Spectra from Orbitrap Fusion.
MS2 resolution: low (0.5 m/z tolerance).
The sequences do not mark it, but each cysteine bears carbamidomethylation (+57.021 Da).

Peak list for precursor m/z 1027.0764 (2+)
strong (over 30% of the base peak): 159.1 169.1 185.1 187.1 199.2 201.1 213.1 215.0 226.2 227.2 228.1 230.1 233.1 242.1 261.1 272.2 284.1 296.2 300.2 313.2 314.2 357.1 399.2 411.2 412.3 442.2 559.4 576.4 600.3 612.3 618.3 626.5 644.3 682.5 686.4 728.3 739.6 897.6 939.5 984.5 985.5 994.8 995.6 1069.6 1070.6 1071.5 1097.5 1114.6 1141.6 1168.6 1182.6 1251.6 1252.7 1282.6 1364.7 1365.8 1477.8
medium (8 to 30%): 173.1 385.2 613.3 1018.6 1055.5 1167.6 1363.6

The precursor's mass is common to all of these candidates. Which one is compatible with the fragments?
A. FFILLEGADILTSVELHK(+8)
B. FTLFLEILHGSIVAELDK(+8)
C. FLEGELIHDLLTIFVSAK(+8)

Final answer: C, FLEGELIHDLLTIFVSAK(+8). Matched ions (b and y): 0 for A, 4 for B and 15 for C.

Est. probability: 99%
Marked peaks:
226.2: y_2
313.2: y_3
559.4: y_5
1114.6: y_10
1251.6: y_11
626.5: y_11²⁺
1364.7: y_12
1477.8: y_13
739.6: y_13²⁺
261.1: b_2
576.4: b_5
939.5: b_8
1167.6: b_10
1363.6: b_12-H2O
233.1: a_2
1365.8: y_12 isotope